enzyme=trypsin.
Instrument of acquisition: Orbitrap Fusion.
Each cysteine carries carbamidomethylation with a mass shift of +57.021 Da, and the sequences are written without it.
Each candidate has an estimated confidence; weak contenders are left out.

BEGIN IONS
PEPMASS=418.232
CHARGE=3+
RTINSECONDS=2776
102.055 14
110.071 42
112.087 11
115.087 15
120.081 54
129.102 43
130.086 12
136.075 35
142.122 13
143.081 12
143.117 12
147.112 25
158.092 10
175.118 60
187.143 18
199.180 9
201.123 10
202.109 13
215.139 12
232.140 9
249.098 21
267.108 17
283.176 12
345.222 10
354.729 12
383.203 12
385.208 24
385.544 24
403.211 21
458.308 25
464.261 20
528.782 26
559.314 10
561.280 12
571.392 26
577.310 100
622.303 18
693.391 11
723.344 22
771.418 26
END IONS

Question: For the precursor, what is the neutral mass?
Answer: Take the m/z, subtract 1.00728, multiply what remains by 3, and you get 1251.674 Da.

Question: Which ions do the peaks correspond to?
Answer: 577.31 = y10++ | 175.12 = y1 | 528.78 = y9++ | 771.42 = y7 | 385.54 = y10+++ iso1 | 385.21 = y10+++ | 403.21 = y3 | 464.26 = y8++ | 102.06 = imm(E) | 202.11 = y3++ | 561.28 = y5 | 383.20 = int PER | 112.09 = imm(R-NH3) | 158.09 = y1-NH3

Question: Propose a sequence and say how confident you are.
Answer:
* VPERPISAPMR (prob. 0.99)